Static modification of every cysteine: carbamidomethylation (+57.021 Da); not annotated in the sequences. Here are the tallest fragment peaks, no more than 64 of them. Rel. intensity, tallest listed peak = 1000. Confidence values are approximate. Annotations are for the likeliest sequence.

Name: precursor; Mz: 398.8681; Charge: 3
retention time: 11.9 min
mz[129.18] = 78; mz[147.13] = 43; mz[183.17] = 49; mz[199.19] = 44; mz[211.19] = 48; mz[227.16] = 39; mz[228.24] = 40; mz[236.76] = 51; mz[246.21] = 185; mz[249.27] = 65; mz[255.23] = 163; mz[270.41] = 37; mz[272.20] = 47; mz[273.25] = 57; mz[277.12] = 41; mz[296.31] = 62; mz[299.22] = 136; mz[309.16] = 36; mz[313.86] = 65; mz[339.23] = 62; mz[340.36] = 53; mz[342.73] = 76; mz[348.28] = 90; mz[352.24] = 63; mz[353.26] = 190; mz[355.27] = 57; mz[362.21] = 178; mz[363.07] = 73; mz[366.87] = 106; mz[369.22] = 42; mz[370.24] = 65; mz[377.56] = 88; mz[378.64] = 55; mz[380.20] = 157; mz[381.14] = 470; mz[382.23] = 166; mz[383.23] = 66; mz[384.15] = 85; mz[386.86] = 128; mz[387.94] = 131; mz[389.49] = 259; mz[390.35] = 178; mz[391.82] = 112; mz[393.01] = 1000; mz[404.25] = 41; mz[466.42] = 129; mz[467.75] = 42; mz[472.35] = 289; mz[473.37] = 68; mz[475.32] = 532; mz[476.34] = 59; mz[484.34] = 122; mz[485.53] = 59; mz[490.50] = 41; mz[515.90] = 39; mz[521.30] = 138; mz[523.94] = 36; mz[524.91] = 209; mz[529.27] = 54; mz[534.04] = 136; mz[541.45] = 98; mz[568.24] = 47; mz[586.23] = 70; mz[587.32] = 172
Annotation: 147.13 [y1], 246.21 [y2], 472.35 [y4], 586.23 [b5], 362.21 [b6++], 475.32 [b8++], 524.91 [b9++], 466.42 [b8-H2O++], 353.26 [b6-H2O++ or y9+++], 393.01 [parent-H2O+++], 473.37 [y4 13C]
Best candidate: HSYPTHPEVK
Estimated probability: 0.99
Modifications: none
Monoisotopic mass: 1193.5829 Da
Order not fixed by the main ion series: H1-T5, P7-E8

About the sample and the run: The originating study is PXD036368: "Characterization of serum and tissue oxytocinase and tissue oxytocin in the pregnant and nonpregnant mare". Organism of origin: Equus caballus. The protease here was trypsin. For these measurements the instrument was Orbitrap Fusion. Fragment tolerance: 0.5 m/z.